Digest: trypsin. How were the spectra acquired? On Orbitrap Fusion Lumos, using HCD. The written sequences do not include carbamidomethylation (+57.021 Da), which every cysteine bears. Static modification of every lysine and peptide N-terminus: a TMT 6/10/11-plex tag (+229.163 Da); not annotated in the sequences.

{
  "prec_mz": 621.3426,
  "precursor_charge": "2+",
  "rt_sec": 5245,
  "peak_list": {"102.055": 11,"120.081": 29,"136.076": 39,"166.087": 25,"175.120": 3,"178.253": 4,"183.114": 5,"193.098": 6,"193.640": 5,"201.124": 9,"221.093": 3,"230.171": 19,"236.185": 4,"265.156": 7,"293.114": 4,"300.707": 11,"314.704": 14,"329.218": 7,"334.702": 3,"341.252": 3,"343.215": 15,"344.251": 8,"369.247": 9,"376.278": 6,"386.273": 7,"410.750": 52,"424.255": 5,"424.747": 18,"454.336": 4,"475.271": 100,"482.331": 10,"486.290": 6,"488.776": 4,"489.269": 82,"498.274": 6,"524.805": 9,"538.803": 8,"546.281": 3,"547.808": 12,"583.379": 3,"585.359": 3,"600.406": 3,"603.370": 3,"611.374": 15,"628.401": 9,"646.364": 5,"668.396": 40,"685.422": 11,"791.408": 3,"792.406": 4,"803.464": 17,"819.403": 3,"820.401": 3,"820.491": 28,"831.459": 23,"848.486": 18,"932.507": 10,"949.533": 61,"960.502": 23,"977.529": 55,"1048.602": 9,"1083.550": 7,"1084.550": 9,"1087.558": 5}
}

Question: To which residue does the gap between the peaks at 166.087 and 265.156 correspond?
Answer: That is a gap of 99.069, so it matches valine (V) (residue mass 99.068).

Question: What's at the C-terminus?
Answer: F (phenylalanine).

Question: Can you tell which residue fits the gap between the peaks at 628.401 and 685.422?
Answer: Taking the difference yields 57.021, in agreement with glycine (G), residue mass 57.021.

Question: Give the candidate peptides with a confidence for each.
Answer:
1) RLEGYEVF (99%)

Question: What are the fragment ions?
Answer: 489.269 -> b6++, 949.533 -> a6, 977.529 -> b6, 668.396 -> b4-NH3, 136.076 -> Y immonium, 120.081 -> F immonium, 820.491 -> a5, 166.087 -> y1, 831.459 -> b5-NH3, 960.502 -> b6-NH3, 230.171 -> intact tag, 424.747 -> b5++, 848.486 -> b5, 611.374 -> b3-NH3, 343.215 -> b4++, 685.422 -> b4, 102.055 -> E immonium, 482.331 -> b2-NH3, 628.401 -> b3, 538.803 -> b7++, 265.156 -> y2, 386.273 -> b1, 193.098 -> internal-GY-CO, 293.114 -> internal-YE, 600.406 -> a3, 221.093 -> internal-GY, 334.702 -> b4-NH3++

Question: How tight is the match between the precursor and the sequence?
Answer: Calculation gives m/z 621.3400, hence an error of +4.2 ppm.

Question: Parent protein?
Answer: Adenine phosphoribosyltransferase (apt, B8FQU0), residues 158 to 165.

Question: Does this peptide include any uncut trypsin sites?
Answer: The sequence shows 1: after R1.